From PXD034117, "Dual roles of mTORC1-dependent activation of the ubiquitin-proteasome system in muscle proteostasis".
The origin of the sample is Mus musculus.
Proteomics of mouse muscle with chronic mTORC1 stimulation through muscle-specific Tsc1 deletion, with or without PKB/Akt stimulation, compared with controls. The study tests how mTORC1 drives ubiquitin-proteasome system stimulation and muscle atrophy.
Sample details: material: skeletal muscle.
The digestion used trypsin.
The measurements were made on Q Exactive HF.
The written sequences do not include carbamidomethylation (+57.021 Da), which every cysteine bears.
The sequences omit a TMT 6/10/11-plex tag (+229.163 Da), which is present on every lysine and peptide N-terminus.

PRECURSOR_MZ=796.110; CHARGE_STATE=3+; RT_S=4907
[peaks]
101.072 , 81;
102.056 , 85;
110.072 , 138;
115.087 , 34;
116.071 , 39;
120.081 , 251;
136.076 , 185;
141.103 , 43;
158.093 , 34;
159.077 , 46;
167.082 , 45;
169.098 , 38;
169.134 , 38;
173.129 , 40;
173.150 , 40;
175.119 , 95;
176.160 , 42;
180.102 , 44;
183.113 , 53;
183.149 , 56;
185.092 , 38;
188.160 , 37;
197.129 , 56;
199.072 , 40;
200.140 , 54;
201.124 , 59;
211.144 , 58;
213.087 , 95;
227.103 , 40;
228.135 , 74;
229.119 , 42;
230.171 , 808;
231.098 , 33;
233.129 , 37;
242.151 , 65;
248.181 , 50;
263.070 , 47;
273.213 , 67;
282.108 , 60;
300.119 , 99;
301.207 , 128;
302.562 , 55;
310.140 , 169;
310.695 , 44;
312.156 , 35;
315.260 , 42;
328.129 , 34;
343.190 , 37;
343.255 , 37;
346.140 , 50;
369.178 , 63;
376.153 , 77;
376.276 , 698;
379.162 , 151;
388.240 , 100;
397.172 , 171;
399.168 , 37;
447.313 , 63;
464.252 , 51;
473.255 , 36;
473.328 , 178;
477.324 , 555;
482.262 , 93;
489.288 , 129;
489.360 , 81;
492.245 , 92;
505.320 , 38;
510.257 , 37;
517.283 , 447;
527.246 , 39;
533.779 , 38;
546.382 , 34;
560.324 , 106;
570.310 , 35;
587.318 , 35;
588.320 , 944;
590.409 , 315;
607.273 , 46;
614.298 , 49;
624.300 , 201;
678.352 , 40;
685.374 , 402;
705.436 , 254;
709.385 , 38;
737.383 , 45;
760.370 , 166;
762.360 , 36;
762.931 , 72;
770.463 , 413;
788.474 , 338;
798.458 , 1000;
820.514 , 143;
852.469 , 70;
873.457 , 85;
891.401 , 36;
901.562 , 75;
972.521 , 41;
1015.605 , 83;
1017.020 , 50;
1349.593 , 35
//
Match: ASEAPLPPDSLNIM(ox)DITK (prob. 0.90)
Elemental formula: C99[13C]8H178N22[15N]2O34S
Intensity explained: 70%
Bond coverage: 11 of 17
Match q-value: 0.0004
Protein: Titin (Ttn, A2ASS6)
Position in protein: 22750-22767
Protein's organism: Mus musculus
Stretches of unproven order: P7-I13
What each peak is:
mz,ion
102.056,E immonium
141.103,internal AP-CO
169.098,internal AP
173.129,internal SL-CO
183.113,internal SL-H2O
183.149,internal PL-CO
185.092,internal PD-CO
200.140,internal LN-CO
201.124,internal SL
211.144,internal PL
213.087,internal PD
228.135,internal LN
229.119,internal DI
230.171,cleaved tag
263.070,internal M(ox)D
273.213,a1+
282.108,internal PDS-H2O
300.119,internal PDS
301.207,b1+
310.140,internal PPD
376.153,internal IM(ox)D
376.276,y1+
388.240,b2+
397.172,internal PPDS
477.324,y2+
489.288,a3+
510.257,internal PPDSL
517.283,b3+
527.246,internal PDSLN
560.324,a4+
570.310,b4-H2O+
588.320,b4+
590.409,y3+
624.300,internal PPDSLN
685.374,b5+
705.436,y4+
770.463,a6+
788.474,y5-CH4SO+
798.458,b6+
852.469,y5+
901.562,y6-CH4SO+
1015.605,y7-CH4SO+